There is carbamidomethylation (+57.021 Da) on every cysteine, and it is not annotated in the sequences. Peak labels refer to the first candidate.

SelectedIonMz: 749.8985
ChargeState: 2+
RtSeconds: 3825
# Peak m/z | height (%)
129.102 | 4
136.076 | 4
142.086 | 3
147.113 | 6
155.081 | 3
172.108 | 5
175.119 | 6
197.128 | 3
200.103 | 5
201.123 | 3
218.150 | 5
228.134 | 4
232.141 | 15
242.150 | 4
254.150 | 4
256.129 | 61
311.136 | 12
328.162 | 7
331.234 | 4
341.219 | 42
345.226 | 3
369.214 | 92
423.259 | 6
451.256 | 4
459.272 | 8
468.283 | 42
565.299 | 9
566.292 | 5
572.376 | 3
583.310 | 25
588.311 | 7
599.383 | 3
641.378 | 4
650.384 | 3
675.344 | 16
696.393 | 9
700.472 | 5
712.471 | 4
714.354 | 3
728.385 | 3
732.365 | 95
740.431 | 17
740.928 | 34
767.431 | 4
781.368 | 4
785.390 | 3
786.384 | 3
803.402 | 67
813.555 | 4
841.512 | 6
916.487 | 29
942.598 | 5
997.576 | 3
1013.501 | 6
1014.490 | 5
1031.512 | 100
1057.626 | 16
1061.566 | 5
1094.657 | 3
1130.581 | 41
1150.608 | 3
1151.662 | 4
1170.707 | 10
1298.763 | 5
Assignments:
mz,ion
175.12,y1
232.14,y2
345.23,y3
459.27,y4
588.31,y5
675.34,y6
732.37,y7
803.40,y8
916.49,y9
1031.51,y10
1130.58,y11
142.09,b1
256.13,b2
369.21,b3
468.28,b4
583.31,b5
696.39,b6
767.43,b7
714.35,y7-H2O
785.39,y8-H2O
1013.50,y10-H2O
1014.49,y10-NH3
451.26,b4-NH3
565.30,b5-H2O
228.13,a2
341.22,a3
242.15,internal-LAG
Matches:
- (+27.99)-LNLVDLAGSENIGR (very likely, 90%)
Molecular formula: C63H107N19O23; Error: +2.5 ppm; Cleavages seen: 13 of 13; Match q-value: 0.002; Stretches of unproven order: none

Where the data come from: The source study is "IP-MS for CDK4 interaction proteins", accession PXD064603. The sample material stems from Homo sapiens. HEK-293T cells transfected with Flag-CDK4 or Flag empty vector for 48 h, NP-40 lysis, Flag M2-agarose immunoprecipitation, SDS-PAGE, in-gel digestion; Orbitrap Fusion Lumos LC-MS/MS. Recorded for this sample: strain: HEK-293T; material: cells; genotype: Flag-CDK4 overexpression; treatment: anti-Flag immunoprecipitation; time: 48 h after transfection; extract: Flag M2-agarose pull-down, SDS-PAGE. The proteins were cleaved with trypsin. Instrument and fragmentation method: Orbitrap Fusion Lumos, HCD.